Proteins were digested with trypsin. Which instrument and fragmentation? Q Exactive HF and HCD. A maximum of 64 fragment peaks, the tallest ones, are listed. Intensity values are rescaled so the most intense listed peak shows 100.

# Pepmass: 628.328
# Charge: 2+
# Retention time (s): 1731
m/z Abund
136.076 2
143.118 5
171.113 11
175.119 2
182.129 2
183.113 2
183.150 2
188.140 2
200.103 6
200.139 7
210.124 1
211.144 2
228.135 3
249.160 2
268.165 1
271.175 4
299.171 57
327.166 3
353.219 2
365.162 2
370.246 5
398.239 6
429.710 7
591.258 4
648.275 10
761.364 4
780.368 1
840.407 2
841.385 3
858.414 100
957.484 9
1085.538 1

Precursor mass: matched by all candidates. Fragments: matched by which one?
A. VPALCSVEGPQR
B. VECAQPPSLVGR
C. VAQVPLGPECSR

Candidate C, VAQVPLGPECSR. Counting the matched b and y ions gives 2 for A, 1 for B and 12 for C.

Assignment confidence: 99%
Peak annotations: 858.414 = y8, 299.171 = b3, 171.113 = b2, 648.275 = y6, 957.484 = y9, 429.710 = y8++, 200.139 = internal-QV-CO, 200.103 = internal-AQ, 398.239 = b4, 370.246 = a4, 143.118 = a2, 761.364 = y7, 591.258 = y5, 271.175 = a3, 228.135 = internal-QV, 841.385 = y8-NH3, 183.150 = internal-PL-CO, 211.144 = internal-PL, 365.162 = y3, 175.119 = y1, 840.407 = y8-H2O, 268.165 = internal-PLG, 1085.538 = y10